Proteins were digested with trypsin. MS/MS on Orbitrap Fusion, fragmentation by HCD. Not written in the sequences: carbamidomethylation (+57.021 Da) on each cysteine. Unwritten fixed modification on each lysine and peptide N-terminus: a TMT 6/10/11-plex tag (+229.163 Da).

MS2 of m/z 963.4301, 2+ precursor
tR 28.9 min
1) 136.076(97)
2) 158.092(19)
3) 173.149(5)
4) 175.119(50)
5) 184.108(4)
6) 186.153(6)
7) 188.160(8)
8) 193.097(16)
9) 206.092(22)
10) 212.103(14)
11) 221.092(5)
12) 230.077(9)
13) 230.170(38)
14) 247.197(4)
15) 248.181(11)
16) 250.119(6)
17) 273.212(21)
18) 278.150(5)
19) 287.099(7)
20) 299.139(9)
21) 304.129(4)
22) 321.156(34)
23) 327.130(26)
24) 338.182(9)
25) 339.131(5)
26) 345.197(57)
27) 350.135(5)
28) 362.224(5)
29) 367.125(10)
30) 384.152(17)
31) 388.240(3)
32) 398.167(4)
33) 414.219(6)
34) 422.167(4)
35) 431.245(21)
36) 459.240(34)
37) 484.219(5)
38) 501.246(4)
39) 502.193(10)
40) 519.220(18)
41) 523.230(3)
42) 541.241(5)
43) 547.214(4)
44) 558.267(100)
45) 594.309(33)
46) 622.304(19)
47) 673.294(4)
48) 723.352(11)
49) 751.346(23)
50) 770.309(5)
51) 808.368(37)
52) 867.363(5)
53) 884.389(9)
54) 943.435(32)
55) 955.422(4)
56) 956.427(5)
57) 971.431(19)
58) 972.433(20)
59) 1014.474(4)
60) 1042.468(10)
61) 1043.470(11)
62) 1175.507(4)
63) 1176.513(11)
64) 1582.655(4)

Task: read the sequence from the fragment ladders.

Precursor m/z 963.4301 at 2+ works out to 1924.846 Da neutral mass.

y-ion ladder, read starting at the C-terminus, from H2O plus a proton (19.018):
y1 175.119: +156.101 = R
y2 338.182: +163.063 = Y
y3 501.246: +163.064 = Y
y4 558.267: +57.021 = G
y5 673.294: +115.027 = D
y7 884.389: +211.095 = a mass that would fit N + P
y8 955.422: +71.033 = A
y10 1175.507: +220.085 = a mass that would fit G + Y
Interval from the last y ion to the full peptide (MH+): 750.35 = a gap of unknown composition

From the N-terminus, the b series, with one proton (1.007) as its origin:
b1 345.197: +344.190 = D with the terminal +229.16
b2 459.240: +114.043 = N
b3 622.304: +163.064 = Y
b4 751.346: +129.042 = E
b5 808.368: +57.022 = G
b6 971.431: +163.063 = Y
b7 1042.468: +71.037 = A

Reading, N- to C-terminus: DNYEGYA[211.095 Da]DGYYR (unresolved stretches are given as masses).

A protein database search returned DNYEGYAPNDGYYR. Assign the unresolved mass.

211.095 Da is PN, whose residues add up to 211.096.
The whole peptide comes to 1924.843 Da, against 1924.846 measured.

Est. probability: 99%
Peak labels:
175.119 y(1)
338.182 y(2)
501.246 y(3)
558.267 y(4)
673.294 y(5)
884.389 y(7)
955.422 y(8)
1175.507 y(10)
345.197 b(1)
459.240 b(2)
622.304 b(3)
751.346 b(4)
808.368 b(5)
971.431 b(6)
1042.468 b(7)
158.092 y(1)-NH3
321.156 y(2)-NH3
484.219 y(3)-NH3
541.241 y(4)-NH3
770.309 y(6)-NH3
867.363 y(7)-NH3
431.245 a(2)
594.309 a(3)
723.352 a(4)
943.435 a(6)
1014.474 a(7)
184.108 int(PN-CO)
193.097 int(GY-CO)
212.103 int(PN)
221.092 int(GY)
230.077 int(ND)
287.099 int(NDG)
327.130 int(PND)
350.135 int(YEG)
384.152 int(PNDG)
398.167 int(APND)
547.214 int(PNDGY)
136.076 Imm-Y
230.170 intact tag
972.433 b(6) iso1
1043.470 b(7) iso1